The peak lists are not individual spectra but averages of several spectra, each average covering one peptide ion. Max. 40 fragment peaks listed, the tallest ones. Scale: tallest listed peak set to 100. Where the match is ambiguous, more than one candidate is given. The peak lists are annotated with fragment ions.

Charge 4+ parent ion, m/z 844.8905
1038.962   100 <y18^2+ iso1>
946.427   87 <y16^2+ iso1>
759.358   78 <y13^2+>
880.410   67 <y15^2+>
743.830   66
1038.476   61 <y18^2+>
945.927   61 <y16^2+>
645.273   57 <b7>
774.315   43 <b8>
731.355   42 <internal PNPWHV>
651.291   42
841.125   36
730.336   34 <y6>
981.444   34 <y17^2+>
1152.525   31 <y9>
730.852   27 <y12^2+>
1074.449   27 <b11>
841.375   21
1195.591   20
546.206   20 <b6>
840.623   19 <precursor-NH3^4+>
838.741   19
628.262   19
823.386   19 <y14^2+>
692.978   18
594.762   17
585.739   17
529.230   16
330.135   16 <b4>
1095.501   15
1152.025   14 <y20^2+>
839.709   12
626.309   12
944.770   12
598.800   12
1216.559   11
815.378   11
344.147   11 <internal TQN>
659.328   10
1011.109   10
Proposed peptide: SGGQSEVEATQNLNAMNQGPNPWHVSFSYAR
Match confidence: confident
Other candidates: none close
Modifications: none; Chemical formula: C144H214N44O49S; Calculated monoisotopic mass: 3375.5327 Da; Backbone bonds with an ion: 14 of 30

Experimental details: Sample organism: Zea mays. Fragmentation type: CID.